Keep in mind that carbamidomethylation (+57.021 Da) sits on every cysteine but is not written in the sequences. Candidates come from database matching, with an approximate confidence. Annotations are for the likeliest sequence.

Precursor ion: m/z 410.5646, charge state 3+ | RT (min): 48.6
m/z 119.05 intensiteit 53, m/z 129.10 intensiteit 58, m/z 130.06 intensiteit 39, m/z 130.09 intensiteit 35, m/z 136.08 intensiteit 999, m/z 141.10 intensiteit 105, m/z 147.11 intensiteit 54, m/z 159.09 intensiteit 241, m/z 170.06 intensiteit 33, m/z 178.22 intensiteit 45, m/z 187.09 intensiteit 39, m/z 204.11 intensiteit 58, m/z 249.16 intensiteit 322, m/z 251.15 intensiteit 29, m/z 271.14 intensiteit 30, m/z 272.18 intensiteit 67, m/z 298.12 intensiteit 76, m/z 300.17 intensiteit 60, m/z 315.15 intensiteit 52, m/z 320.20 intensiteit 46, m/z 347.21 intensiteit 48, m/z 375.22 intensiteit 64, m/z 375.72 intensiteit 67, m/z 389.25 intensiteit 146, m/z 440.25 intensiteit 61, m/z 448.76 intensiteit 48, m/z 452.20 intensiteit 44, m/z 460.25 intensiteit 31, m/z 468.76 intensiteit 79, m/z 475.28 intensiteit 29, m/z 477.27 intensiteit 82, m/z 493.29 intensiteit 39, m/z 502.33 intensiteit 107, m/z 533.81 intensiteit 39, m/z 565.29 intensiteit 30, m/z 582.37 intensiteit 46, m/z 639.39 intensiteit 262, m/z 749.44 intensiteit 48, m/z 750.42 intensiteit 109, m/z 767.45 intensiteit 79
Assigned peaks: y1 (147.11) | y2 (389.25) | y3 (502.33) | y4 (639.39) | y4++ (320.20) | y5 (767.45) | y6++ (477.27) | y7++ (533.81) | y1-H2O (129.10) | y1-NH3 (130.09) | y5-NH3 (750.42) | y5-NH3++ (375.72) | y6-NH3++ (468.76) | a2 (249.16) | HL internal (251.15) | LW-CO internal (272.18) | LW internal (300.17) | WQ internal (315.15) | WQH internal (452.20) | HLK[+114.0429] internal (493.29) | LWQH internal (565.29) | immonium Y (136.08) | immonium W (159.09)
Top candidate: YLWQHLK[+114.0429]K (firm, 99%)
Modified residues: a diglycine remnant of ubiquitin on K7 | Mass error: +0.2 ppm | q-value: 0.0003 | Source protein: E3 ubiquitin-protein ligase RNF213 (RNF213, Q63HN8) | Location: 589-596 | Organism: Homo sapiens

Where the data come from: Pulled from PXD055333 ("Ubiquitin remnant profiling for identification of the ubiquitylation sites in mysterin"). Biological source: Homo sapiens. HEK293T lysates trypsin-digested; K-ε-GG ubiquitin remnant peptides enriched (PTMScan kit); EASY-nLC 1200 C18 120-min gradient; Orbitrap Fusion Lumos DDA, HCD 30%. Sample conditions: strain: HEK293T; material: cells; genotype: mysterin wild type overexpression; extract: K-ε-GG ubiquitin remnant peptide enrichment. The protease here was trypsin. Instrument used: Orbitrap Fusion Lumos. Fragmentation used: HCD.